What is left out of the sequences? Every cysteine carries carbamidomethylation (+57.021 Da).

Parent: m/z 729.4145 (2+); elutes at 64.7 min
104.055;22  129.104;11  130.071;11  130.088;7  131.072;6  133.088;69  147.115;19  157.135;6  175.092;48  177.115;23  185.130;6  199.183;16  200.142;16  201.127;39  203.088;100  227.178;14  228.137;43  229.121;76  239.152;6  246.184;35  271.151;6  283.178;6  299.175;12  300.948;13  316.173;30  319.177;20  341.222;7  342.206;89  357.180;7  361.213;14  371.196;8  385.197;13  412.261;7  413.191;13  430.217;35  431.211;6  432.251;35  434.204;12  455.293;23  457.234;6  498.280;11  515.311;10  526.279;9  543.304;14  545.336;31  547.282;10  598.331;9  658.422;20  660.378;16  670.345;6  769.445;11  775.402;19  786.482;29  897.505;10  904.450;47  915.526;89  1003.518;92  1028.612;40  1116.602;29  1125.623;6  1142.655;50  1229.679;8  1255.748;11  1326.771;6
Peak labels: 104.06 -> M immonium | 129.10 -> y1-H2O+ | 130.09 -> y1-NH3+ | 147.12 -> y1+ | 157.14 -> internal AL-CO | 175.09 -> a2+ | 185.13 -> internal AL | 199.18 -> internal II-CO | 200.14 -> internal LN-CO | 203.09 -> b2+ | 227.18 -> internal II | 228.14 -> internal LN | 246.18 -> y2+ | 299.18 -> internal ALN | 316.17 -> b3+ | 341.22 -> internal LNI | 357.18 -> internal NIE | 361.21 -> y3+ | 371.20 -> internal IEQ | 412.26 -> internal ALNI | 413.19 -> b4-NH3+ | 430.22 -> b4+ | 432.25 -> y4+ | 515.31 -> a5+ | 526.28 -> b5-NH3+ | 543.30 -> b5+ | 545.34 -> y5+ | 658.42 -> y6+ | 786.48 -> y7+ | 915.53 -> y8+ | 1028.61 -> y9+ | 1125.62 -> y10-NH3+ | 1142.66 -> y10+ | 1255.75 -> y11+ | 1326.77 -> y12+
Candidate peptides:
* MALNIEQIIADVK (prob. 0.99)
Molecular formula: C64H112N16O20S | Monoisotopic mass: 1456.7960 Da | Matched intensity: 54% | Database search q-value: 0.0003 | Protein: Large ribosomal subunit protein bL12 (rplL, A0A2R7ZU75) | Protein positions: 1-13 | Order not fixed by the main ion series: none
Likely co-fragmented peptide: DILIVEDIIDSGR, 2+, precursor 729.41. Ions: 229.12 -> b2+ | 319.18 -> y3+ | 342.21 -> b3+ | 434.20 -> y4+ | 455.29 -> b4+ | 660.38 -> y6+ | 775.40 -> y7+ | 904.45 -> y8+ | 1003.52 -> y9+ | 1116.60 -> y10+

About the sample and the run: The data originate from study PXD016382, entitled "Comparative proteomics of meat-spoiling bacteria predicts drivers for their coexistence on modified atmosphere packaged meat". Experimental condition: material: bacterial cells; medium: meat simulation medium; time: exponential growth phase. Protein digestion was performed with trypsin. Peptides were fragmented with HCD and the spectra were recorded on Q Exactive HF-X.